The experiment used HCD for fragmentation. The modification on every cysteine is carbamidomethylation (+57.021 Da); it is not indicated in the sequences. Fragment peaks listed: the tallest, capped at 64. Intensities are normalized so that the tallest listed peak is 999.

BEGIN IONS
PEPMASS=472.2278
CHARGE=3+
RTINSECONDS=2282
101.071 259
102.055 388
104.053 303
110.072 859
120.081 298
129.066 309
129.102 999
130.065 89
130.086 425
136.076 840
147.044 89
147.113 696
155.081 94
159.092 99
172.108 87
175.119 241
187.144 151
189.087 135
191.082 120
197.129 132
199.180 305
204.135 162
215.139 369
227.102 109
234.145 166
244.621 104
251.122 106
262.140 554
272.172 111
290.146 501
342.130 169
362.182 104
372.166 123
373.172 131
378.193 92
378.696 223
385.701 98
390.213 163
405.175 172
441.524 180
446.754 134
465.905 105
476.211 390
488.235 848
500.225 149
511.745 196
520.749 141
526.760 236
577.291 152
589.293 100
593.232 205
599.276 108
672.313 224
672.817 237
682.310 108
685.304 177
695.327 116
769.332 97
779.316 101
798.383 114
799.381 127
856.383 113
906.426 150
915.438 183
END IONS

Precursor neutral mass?
The expression (m/z − 1.00728) × 3 evaluates to 1413.662 Da.

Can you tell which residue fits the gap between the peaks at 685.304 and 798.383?
Taking the difference yields 113.079, in agreement with leucine or isoleucine (L/I), residue mass 113.084.

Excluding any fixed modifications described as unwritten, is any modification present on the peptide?
No, nothing to report.

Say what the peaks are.
  147.11 y(1)
  262.14 y(2)
  488.24 y(4)
  244.62 y(4)(2+)
  915.44 y(8)
  672.31 y(12)(2+)
  129.07 b(2)
  500.23 b(5)
  685.30 b(7)
  798.38 b(8)
  129.10 y(1)-H2O
  130.09 y(1)-NH3
  373.17 y(3)-H2O
  101.07 a(2)
  172.11 a(3)
  227.10 int EP
  342.13 int PED
  372.17 int AYH
  102.06 immonium E
  110.07 immonium H
  136.08 immonium Y
  672.82 y(12)(2+) M+1

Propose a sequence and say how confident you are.
AGAYHANLEPEDK 0.90

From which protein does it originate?
ATP-dependent DNA helicase Q1 (RECQL, P46063), residues 341 to 353.

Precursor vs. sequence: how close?
Expected m/z 472.2248; deviation +6.4 ppm.

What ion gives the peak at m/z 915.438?
The signal at m/z 915.438 is annotated y(8): the last 8 residues (ANLEPEDK), charge 1+.